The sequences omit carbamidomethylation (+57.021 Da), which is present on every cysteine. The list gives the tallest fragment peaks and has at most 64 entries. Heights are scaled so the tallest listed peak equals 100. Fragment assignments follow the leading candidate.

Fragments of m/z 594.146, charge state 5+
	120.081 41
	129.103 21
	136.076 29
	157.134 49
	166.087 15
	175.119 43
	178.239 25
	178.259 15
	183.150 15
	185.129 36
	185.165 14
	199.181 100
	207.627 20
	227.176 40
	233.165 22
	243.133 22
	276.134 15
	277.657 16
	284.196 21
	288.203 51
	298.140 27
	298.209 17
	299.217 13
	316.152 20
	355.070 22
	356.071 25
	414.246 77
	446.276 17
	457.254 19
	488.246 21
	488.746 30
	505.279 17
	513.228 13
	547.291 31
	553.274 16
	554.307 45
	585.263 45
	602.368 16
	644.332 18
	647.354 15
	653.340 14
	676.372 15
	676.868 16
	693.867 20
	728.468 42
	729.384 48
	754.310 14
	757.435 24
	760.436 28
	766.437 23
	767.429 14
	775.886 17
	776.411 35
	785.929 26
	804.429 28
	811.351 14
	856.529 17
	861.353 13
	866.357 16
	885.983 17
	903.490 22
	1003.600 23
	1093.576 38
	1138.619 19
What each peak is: y1 at 175.12, y4 at 457.25, y5 at 554.31, y5++ at 277.66, y10 at 1093.58, y10++ at 547.29, y12++ at 644.33, y13++ at 693.87, y14++ at 729.38, y15++ at 785.93, y17++ at 885.98, b2 at 227.18, b3 at 284.20, b7 at 760.44, a2 at 199.18, PAE internal at 298.14
Possible peptides:
1) LLGLPEHIIPLSLIAVGHPAENKPPANR 0.90
Mods: none; Matched intensity: 32%; Source protein: Nitroreductase (Moth_1212, Q2RJ63); Protein positions: 132-159; Taxon: Moorella thermoacetica; Precursor neutral mass: 2965.694 Da

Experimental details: Taxon: Moorella thermoacetica ATCC 39073. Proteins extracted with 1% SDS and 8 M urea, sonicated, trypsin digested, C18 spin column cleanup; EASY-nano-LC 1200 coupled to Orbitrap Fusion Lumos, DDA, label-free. Experimental condition: strain: ATCC 39073. enzyme=trypsin. Spectra were recorded on Orbitrap Fusion Lumos using HCD fragmentation.